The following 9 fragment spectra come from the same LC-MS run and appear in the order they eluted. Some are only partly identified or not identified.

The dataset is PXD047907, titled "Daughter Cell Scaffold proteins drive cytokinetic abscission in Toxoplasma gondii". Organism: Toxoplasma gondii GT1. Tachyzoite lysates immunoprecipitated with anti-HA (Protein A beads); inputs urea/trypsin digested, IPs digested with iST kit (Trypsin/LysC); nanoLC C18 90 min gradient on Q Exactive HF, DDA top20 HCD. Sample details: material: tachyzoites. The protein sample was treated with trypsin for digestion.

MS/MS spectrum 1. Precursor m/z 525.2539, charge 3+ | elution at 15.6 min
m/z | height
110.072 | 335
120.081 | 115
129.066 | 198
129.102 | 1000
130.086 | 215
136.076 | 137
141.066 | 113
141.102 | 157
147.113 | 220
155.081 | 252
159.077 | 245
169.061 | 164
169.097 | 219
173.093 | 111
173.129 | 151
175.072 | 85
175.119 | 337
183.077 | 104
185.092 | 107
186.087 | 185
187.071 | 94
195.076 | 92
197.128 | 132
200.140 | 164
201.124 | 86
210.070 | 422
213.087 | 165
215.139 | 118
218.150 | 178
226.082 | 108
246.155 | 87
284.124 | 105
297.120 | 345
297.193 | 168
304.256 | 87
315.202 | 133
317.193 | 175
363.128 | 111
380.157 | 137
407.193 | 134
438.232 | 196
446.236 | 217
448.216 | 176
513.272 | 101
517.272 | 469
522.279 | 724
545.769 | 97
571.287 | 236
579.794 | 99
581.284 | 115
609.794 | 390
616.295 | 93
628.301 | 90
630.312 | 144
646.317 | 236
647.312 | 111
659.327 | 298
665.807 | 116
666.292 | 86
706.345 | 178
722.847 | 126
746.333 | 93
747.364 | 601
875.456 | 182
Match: EGQTDPAKTEAEAAR (99%)
Formula: C63H104N20O27 | Calculated mass: 1572.7380 Da | Intensity explained: 39% | Backbone bonds with an ion: 13 of 14 | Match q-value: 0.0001 | Taxon: Toxoplasma gondii
Peaks accounted for: 175.119: y(1), 246.155: y(2), 317.193: y(3), 446.236: y(4), 517.272: y(5), 646.317: y(6), 747.364: y(7), 875.456: y(8), 438.232: y(8)²⁺, 522.279: y(10)²⁺, 579.794: y(11)²⁺, 630.312: y(12)²⁺, 722.847: y(14)²⁺, 187.071: b(2), 628.301: y(6)-H2O, 513.272: y(10)-H2O²⁺, 169.061: b(2)-H2O, 297.120: b(3)-H2O, 159.077: a(2), 284.124: DPA internal, 297.193: PAK internal

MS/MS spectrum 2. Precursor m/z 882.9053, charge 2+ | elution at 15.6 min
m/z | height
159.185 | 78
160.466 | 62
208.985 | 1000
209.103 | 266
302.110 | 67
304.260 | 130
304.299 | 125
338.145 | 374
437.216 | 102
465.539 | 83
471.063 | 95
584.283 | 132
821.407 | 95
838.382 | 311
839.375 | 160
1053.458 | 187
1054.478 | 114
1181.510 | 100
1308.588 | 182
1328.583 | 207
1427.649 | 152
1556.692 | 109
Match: AHEVFQNTPHEGGEGR (90%)
Formula: C74H109N25O26 | Calculated mass: 1763.7976 Da | Intensity explained: 47% | Backbone bonds with an ion: 6 of 15 | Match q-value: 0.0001 | Taxon: Toxoplasma gondii
Peaks accounted for: 838.382: y(8), 1053.458: y(10), 1181.510: y(11), 1328.583: y(12), 1427.649: y(13), 1556.692: y(14), 209.103: b(2), 338.145: b(3), 437.216: b(4), 584.283: b(5)

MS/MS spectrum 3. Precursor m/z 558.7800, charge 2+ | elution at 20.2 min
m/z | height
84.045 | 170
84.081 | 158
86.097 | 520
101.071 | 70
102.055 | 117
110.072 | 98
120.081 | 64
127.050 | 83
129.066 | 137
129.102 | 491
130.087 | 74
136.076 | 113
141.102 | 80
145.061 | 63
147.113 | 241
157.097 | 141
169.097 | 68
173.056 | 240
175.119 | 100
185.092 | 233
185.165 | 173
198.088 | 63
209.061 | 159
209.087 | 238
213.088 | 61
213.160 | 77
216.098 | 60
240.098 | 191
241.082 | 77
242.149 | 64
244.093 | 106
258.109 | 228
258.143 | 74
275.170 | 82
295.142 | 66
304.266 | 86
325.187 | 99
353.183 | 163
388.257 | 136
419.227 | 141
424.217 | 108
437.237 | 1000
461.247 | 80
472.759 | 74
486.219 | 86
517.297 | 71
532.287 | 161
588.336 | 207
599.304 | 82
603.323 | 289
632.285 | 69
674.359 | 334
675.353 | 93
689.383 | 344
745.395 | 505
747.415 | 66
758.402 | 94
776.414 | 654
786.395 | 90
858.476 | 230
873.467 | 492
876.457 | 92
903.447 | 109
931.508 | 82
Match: GDAPSTAELQK (99%)
Formula: C46H77N13O19 | Calculated mass: 1115.5459 Da | Intensity explained: 57% | Backbone bonds with an ion: 9 of 10 | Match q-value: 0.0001 | Taxon: Toxoplasma gondii
Peaks accounted for: 147.113: y(1), 275.170: y(2), 388.257: y(3), 517.297: y(4), 588.336: y(5), 689.383: y(6), 776.414: y(7), 873.467: y(8), 437.237: y(8)²⁺, 472.759: y(9)²⁺, 173.056: b(2), 244.093: b(3), 129.102: y(1)-H2O, 130.087: y(1)-NH3, 258.143: y(2)-NH3, 758.402: y(7)-H2O, 145.061: a(2), 216.098: a(3), 141.102: AP-CO internal, 157.097: PS-CO internal, 169.097: AP internal, 185.092: PS internal, 242.149: LQ internal, 486.219: PSTAE internal, 599.304: PSTAEL internal, 84.045: immonium E-H2O, 84.081: immonium K-NH3, 86.097: immonium L/I, 101.071: immonium Q, 102.055: immonium E
Likely co-fragmented peptide: EQIAAAAAAGSR, charge 2, m/z 558.29; its peaks: 175.119: y(1), 258.109: b(2), 461.247: y(5), 532.287: y(6), 603.323: y(7), 674.359: y(8), 745.395: y(9), 858.476: y(10)

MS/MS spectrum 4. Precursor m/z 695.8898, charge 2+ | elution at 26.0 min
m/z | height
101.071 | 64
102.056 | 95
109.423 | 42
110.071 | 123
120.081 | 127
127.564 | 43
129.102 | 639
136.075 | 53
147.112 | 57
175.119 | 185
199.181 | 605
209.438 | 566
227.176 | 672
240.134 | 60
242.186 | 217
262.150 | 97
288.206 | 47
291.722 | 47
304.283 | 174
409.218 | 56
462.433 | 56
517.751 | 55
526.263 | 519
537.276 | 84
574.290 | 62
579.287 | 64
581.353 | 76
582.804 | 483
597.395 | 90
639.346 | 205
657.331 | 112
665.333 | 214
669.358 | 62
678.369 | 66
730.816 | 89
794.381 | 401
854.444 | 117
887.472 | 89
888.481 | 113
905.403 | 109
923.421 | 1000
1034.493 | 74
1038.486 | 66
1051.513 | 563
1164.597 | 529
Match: ILLKEEQQFSR (99%)
Formula: C62H103N17O19 | Calculated mass: 1389.7616 Da | Intensity explained: 70% | Backbone bonds with an ion: 10 of 10 | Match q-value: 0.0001 | Taxon: Toxoplasma gondii
Peaks accounted for: 175.119: y(1), 262.150: y(2), 409.218: y(3), 537.276: y(4), 665.333: y(5), 794.381: y(6), 923.421: y(7), 1051.513: y(8), 526.263: y(8)²⁺, 1164.597: y(9), 582.804: y(9)²⁺, 639.346: y(10)²⁺, 227.176: b(2), 597.395: b(5), 905.403: y(7)-H2O, 1034.493: y(8)-NH3, 517.751: y(8)-NH3²⁺, 574.290: y(9)-NH3²⁺, 199.181: a(2), 242.186: LK internal, 101.071: immonium Q, 102.056: immonium E, 120.081: immonium F

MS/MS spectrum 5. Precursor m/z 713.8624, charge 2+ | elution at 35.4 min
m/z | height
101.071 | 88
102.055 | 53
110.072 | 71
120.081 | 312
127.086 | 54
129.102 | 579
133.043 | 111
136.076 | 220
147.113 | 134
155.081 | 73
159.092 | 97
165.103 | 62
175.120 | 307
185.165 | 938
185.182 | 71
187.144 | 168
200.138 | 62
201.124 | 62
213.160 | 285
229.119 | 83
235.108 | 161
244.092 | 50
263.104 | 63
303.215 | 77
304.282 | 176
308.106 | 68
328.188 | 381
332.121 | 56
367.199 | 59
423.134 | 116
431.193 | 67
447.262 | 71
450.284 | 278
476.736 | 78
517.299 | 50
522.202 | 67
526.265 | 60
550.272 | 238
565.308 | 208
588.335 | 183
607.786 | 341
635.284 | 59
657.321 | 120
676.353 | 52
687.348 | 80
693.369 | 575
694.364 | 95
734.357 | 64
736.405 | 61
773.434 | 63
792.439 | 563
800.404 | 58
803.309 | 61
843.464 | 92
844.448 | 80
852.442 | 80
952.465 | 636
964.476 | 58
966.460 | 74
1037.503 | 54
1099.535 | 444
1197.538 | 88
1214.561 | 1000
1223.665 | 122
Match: LVDFC[Carbamidomethyl]VQDFKR (99%)
Formula: C64H99N17O18S | Calculated mass: 1425.7075 Da | Intensity explained: 69% | Backbone bonds with an ion: 10 of 10 | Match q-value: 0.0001 | Taxon: Toxoplasma gondii
Peaks accounted for: 175.120: y(1), 303.215: y(2), 450.284: y(3), 565.308: y(4), 693.369: y(5), 792.439: y(6), 952.465: y(7), 476.736: y(7)²⁺, 1099.535: y(8), 550.272: y(8)²⁺, 1214.561: y(9), 607.786: y(9)²⁺, 657.321: y(10)²⁺, 213.160: b(2), 328.188: b(3), 635.284: b(5), 734.357: b(6), 1197.538: y(9)-NH3, 185.165: a(2), 235.108: DF-CO internal, 244.092: QD internal, 263.104: DF internal, 308.106: FC[Carbamidomethyl] internal, 423.134: DFC[Carbamidomethyl] internal, 522.202: VDFC[Carbamidomethyl] internal, 101.071: immonium Q, 120.081: immonium F, 133.043: immonium C(cam)

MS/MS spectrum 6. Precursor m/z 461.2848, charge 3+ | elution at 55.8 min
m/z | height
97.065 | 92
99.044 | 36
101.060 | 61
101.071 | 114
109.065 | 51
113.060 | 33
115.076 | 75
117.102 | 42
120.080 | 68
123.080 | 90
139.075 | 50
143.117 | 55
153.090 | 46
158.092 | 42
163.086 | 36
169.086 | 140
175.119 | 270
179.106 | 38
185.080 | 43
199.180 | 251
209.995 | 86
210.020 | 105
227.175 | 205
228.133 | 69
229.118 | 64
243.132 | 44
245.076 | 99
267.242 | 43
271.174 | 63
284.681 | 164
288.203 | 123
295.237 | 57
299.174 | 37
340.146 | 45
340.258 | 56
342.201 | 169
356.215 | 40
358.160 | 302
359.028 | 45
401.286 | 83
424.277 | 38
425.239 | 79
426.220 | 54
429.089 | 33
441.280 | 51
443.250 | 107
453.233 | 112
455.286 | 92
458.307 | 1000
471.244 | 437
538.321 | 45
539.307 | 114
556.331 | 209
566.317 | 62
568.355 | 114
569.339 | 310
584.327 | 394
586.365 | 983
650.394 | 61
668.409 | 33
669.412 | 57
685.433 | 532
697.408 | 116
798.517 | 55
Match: LLEDLIVQGLLR (99%)
Formula: C63H112N16O18 | Calculated mass: 1380.8341 Da | Intensity explained: 75% | Backbone bonds with an ion: 10 of 11 | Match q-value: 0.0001 | Taxon: Toxoplasma gondii
Peaks accounted for: 175.119: y(1), 288.203: y(2), 401.286: y(3), 458.307: y(4), 586.365: y(5), 685.433: y(6), 798.517: y(7), 227.175: b(2), 356.215: b(3), 471.244: b(4), 584.327: b(5), 697.408: b(6), 158.092: y(1)-NH3, 271.174: y(2)-NH3, 441.280: y(4)-NH3, 569.339: y(5)-NH3, 668.409: y(6)-NH3, 453.233: b(4)-H2O, 566.317: b(5)-H2O, 199.180: a(2), 443.250: a(4), 556.331: a(5), 669.412: a(6), 228.133: VQ internal, 229.118: DL internal, 243.132: LE internal, 245.076: ED internal, 340.146: LED-H2O internal, 342.201: DLI internal, 358.160: LED internal, 101.071: immonium Q

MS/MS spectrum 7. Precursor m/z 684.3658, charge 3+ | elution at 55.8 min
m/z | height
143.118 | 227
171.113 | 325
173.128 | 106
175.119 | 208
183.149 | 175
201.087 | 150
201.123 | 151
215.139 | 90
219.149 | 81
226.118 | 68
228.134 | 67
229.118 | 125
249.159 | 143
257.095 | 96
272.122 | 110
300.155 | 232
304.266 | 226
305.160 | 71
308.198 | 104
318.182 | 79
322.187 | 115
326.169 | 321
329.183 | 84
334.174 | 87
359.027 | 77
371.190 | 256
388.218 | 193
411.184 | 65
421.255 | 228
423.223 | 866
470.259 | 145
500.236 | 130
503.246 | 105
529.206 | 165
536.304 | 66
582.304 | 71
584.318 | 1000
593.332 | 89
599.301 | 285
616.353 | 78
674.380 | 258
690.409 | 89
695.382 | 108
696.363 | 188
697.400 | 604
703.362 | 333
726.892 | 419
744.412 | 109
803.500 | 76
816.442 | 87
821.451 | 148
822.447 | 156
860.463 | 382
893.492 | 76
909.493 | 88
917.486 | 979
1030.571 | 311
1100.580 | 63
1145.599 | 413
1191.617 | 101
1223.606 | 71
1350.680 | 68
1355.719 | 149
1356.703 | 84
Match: VAEAVEPPIDLGYIYVFR (99%)
Formula: C98H147N21O27 | Calculated mass: 2050.0775 Da | Intensity explained: 69% | Backbone bonds with an ion: 15 of 17 | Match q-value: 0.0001 | Taxon: Toxoplasma gondii
Peaks accounted for: 175.119: y(1), 322.187: y(2), 421.255: y(3), 584.318: y(4), 697.400: y(5), 860.463: y(6), 917.486: y(7), 1030.571: y(8), 1145.599: y(9), 1355.719: y(11), 726.892: y(12)²⁺, 171.113: b(2), 300.155: b(3), 371.190: b(4), 470.259: b(5), 599.301: b(6), 696.363: b(7), 1191.617: b(12), 305.160: y(2)-NH3, 143.118: a(2), 201.087: AE internal, 201.123: VE-CO internal, 229.118: VE internal, 272.122: AEA internal, 308.198: PPI internal, 326.169: VEP internal, 334.174: LGY internal, 423.223: VEPP internal, 536.304: PPIDL internal, 593.332: PPIDLG internal

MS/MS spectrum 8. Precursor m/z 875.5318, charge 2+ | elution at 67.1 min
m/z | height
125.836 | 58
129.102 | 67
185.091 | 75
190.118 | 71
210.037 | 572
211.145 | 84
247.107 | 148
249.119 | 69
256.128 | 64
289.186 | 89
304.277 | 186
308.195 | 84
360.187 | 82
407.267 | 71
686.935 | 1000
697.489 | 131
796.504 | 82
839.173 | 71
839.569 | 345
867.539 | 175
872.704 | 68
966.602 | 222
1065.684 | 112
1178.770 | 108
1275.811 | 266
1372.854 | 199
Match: YTLPPLVVAALQLVPR (90%)
Formula: C84H140N20O20 | Calculated mass: 1749.0553 Da | Intensity explained: 59% | Backbone bonds with an ion: 7 of 15 | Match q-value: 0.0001 | Taxon: Toxoplasma gondii
Peaks accounted for: 796.504: y(7), 867.539: y(8), 966.602: y(9), 1065.684: y(10), 1178.770: y(11), 1275.811: y(12), 1372.854: y(13), 686.935: y(13)²⁺, 247.107: b(2)-H2O, 360.187: b(3)-H2O, 211.145: LP internal, 308.195: LPP internal, 407.267: PPLV internal

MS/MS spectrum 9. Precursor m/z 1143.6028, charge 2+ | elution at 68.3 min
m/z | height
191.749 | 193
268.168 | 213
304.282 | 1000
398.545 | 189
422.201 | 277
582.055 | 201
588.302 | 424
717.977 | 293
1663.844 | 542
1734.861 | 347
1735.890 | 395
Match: GNPVAIAFEETETLLLGIQDR (60%)
Peaks accounted for: 588.302: y(5), 1663.844: y(14), 1734.861: y(15), 422.201: b(5)-NH3, 268.168: PVA internal